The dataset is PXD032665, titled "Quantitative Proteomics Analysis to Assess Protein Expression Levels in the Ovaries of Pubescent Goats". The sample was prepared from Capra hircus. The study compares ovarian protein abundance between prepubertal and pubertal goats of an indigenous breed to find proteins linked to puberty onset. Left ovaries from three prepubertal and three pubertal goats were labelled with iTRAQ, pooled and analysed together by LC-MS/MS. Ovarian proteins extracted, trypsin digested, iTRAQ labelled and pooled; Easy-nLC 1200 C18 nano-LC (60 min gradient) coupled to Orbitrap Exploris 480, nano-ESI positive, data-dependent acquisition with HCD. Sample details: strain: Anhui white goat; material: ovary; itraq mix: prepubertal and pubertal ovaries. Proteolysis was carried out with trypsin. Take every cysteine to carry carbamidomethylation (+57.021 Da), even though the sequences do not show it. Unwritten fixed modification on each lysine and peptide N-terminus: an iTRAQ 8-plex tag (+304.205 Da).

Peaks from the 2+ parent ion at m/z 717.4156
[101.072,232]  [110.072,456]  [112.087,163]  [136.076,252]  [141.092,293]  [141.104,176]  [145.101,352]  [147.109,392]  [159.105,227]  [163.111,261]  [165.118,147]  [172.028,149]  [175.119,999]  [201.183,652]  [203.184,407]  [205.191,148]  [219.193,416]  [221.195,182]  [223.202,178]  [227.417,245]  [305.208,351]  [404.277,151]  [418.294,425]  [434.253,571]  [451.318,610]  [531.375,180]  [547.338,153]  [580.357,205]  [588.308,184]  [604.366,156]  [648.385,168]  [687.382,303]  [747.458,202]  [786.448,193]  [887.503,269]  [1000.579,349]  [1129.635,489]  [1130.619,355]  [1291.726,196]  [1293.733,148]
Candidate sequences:
#1 ELTVVLGQDR: 99%
Calculated monoisotopic mass: 1432.8192 Da; Explained intensity: 32%; Bond coverage: 6 of 9; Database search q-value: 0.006; Measured neutral mass: 1432.817 Da; Order taken from the database: L6-D9
Peak assignments: 175.119 = y1+ | 588.308 = y5+ | 687.382 = y6+ | 786.448 = y7+ | 887.503 = y8+ | 1000.579 = y9+ | 434.253 = b1+ | 547.338 = b2+ | 648.385 = b3+ | 747.458 = b4+ | 101.072 = imm Q | 112.087 = imm R-NH3